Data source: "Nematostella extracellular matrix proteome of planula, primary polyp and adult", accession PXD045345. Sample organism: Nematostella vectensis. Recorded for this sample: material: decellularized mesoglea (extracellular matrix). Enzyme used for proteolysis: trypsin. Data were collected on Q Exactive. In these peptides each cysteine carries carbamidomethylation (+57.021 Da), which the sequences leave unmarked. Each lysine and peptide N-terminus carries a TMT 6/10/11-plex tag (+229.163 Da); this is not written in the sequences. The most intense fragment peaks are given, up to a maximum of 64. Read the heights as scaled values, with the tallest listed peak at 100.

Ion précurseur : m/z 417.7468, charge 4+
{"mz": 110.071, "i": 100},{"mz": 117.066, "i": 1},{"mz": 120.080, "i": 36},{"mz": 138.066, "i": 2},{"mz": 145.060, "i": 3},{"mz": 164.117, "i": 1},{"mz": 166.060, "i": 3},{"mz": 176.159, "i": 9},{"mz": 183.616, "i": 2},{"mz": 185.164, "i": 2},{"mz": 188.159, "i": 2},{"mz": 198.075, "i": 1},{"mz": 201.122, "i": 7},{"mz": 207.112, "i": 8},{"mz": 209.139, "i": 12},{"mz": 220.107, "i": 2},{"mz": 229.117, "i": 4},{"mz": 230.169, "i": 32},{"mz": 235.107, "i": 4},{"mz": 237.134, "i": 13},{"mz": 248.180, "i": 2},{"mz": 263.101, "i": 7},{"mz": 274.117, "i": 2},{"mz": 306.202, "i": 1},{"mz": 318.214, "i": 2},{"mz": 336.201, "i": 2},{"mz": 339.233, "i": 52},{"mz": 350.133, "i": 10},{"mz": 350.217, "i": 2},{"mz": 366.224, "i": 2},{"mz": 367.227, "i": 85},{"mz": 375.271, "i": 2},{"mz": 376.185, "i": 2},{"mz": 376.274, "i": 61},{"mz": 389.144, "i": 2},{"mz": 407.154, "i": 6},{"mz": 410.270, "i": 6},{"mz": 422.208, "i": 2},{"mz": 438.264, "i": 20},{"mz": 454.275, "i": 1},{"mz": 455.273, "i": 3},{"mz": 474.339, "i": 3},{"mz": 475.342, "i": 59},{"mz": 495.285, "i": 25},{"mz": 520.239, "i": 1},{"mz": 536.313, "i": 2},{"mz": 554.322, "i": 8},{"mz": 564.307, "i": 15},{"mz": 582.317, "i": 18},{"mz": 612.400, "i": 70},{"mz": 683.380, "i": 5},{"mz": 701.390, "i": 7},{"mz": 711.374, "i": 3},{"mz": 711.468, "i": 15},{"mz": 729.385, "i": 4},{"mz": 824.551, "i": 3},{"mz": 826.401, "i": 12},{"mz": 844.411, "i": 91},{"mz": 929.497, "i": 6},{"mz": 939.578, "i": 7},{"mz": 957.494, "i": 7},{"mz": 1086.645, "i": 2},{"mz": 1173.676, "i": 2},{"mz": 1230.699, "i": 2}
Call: HAGSFDIVHVK (prob. 99%)
Theoretical neutral mass: 1666.9561 Da | Explained intensity: 94% | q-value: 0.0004 | Organism: Nematostella vectensis | Measured neutral mass: 1666.958 Da
Ion assignments:
  376.274 y(1)
  475.342 y(2)
  612.400 y(3)
  711.468 y(4)
  824.551 y(5)
  939.578 y(6)
  1086.645 y(7)
  1173.676 y(8)
  1230.699 y(9)
  367.227 b(1)
  438.264 b(2)
  495.285 b(3)
  582.317 b(4)
  729.385 b(5)
  844.411 b(6)
  957.494 b(7)
  564.307 b(4)-H2O
  711.374 b(5)-H2O
  826.401 b(6)-H2O
  339.233 a(1)
  410.270 a(2)
  554.322 a(4)
  701.390 a(5)
  929.497 a(7)
  117.066 int. GS-CO
  145.060 int. GS
  201.122 int. DI-CO
  207.112 int. SF-CO
  209.139 int. VH-CO
  229.117 int. DI
  235.107 int. SF
  237.134 int. VH
  263.101 int. FD
  336.201 int. VHV
  350.133 int. SFD
  350.217 int. IVH
  376.185 int. FDI
  407.154 int. GSFD
  110.071 imm(H)
  120.080 imm(F)
  230.169 cleaved tag